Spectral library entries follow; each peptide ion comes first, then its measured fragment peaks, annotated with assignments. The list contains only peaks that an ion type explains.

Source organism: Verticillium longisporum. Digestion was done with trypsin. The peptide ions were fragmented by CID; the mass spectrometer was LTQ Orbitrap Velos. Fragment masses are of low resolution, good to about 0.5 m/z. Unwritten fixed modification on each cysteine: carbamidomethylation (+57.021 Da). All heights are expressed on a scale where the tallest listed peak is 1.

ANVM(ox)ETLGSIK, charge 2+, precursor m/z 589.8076
186.05(0.08) [b2]
260.21(0.04) [y2]
285.17(0.12) [b3]
347.40(0.24) [y3]
415.21(0.08) [b4-NH3]
432.19(0.09) [b4]
497.30(0.80) [y9 2+]
517.33(0.21) [y5]
518.40(0.04) [y5 M+1]
544.32(0.07) [b5-NH3]
554.34(0.18) [y10 2+]
561.27(0.12) [b5]
581.03(1.00) [p-H2O 2+]
618.34(0.18) [y6]
747.39(0.39) [y7]
757.30(0.11) [b7-H2O]
775.22(0.17) [b7]
814.37(0.08) [b8-H2O]
815.34(0.08) [b8-NH3]
832.35(0.14) [b8]
894.39(0.77) [y8]
901.36(0.06) [b9-H2O]
919.39(0.09) [b9]
993.57(0.30) [y9]
1032.41(0.09) [b10]
Est. probability: 0.99